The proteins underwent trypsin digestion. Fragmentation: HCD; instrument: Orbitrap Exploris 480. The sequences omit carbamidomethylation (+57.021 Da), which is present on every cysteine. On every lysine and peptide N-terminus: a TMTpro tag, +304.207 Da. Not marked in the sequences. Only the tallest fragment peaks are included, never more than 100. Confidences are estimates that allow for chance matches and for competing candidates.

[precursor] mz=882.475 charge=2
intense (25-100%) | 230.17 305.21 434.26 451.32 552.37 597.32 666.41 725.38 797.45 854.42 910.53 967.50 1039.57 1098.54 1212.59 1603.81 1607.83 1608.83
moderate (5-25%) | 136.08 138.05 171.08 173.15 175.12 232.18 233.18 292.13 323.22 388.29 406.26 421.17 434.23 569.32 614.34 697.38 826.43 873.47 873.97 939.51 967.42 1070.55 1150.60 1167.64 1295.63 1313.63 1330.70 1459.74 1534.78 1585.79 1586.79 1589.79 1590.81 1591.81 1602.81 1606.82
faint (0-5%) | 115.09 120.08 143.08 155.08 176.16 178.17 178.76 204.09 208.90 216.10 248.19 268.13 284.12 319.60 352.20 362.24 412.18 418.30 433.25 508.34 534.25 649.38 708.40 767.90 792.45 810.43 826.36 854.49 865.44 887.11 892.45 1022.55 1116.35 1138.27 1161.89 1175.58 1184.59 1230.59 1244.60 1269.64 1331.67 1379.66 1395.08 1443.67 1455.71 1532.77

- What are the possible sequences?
  EYQELMNTK, probability 99%

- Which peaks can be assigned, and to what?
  {"imm Y": 136.08, "internal NT": 216.10, "internal YQ": 292.13, "cleaved tag": 305.21, "a1": 406.26, "internal YQE": 421.17, "b1": 434.26, "y1": 451.32, "internal YQEL": 534.25, "y2": 552.37, "a2": 569.32, "b2": 597.32, "y3-NH3": 649.38, "y3": 666.41, "a3": 697.38, "b3": 725.38, "y4": 797.45, "a4": 826.43, "b4": 854.42, "precursor-H2O++": 873.47, "precursor-NH3++": 873.97, "y5": 910.53, "a5": 939.51, "b5": 967.50, "y6-NH3": 1022.55, "y6": 1039.57, "a6": 1070.55, "b6": 1098.54, "y7-NH3": 1150.60, "y7": 1167.64, "a7": 1184.59, "b7": 1212.59, "b8-H2O": 1295.63, "b8": 1313.63, "y8": 1330.70}

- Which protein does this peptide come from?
  Keratin, type II cytoskeletal 5 (KRT5, P13647), residues 452 to 460.

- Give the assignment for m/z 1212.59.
  m/z 1212.59 is labelled b7, which refers to the first 7 residues (EYQELMN), charge 1+.

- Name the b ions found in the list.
  b1, b2, b3, b4, b5, b6, b7 and b8.

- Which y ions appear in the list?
  y1, y2, y3, y4, y5, y6, y7 and y8.